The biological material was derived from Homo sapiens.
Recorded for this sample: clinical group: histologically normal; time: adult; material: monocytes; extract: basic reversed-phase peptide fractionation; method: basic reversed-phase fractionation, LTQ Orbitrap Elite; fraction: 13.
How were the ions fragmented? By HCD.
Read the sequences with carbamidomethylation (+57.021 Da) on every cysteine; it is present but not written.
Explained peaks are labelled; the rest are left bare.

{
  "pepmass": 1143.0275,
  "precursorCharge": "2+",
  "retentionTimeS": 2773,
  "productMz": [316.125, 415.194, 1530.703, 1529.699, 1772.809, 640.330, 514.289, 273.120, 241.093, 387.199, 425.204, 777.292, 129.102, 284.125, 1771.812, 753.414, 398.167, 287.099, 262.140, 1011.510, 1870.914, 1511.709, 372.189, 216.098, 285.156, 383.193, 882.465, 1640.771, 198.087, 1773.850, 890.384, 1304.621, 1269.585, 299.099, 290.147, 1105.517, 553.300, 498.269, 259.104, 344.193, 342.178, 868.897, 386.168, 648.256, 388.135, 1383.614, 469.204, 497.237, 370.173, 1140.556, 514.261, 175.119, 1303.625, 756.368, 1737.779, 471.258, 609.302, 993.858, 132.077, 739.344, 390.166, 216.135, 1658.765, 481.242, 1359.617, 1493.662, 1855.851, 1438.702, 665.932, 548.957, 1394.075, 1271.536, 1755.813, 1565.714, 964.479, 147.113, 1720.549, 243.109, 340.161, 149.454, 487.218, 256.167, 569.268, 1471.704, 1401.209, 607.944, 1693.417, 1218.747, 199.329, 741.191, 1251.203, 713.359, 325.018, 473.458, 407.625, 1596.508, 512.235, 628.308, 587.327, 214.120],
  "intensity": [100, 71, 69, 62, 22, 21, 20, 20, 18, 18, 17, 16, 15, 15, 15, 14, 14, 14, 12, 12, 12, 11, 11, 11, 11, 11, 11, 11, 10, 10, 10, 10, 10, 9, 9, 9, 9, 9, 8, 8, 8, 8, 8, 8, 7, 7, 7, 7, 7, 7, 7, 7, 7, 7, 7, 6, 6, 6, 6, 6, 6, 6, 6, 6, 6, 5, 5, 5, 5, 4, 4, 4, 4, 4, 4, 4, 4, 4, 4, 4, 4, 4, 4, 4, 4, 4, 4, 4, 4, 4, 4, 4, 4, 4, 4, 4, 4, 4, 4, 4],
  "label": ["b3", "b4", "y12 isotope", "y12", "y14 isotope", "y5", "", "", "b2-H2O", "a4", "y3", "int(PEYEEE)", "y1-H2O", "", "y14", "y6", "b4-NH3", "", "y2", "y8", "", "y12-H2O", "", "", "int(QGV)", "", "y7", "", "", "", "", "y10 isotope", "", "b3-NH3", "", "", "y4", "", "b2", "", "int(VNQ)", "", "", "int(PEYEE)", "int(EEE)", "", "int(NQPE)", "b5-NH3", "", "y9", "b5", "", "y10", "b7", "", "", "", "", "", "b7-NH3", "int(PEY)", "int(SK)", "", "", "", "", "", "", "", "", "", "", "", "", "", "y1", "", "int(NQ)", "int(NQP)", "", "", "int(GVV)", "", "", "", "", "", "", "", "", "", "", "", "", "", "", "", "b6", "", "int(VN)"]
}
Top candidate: (+43.01)-SQGVVNQPEYEEEISKYDK (confidence 99%)
Mods: carbamylation on the N-terminus | Molecular formula: C98H149N25O38 | Monoisotopic mass: 2284.0495 Da | Source protein: 2-oxoglutarate dehydrogenase complex component E1 (OGDH, Q02218) | Organism: Homo sapiens | Observed mass: 2284.040 Da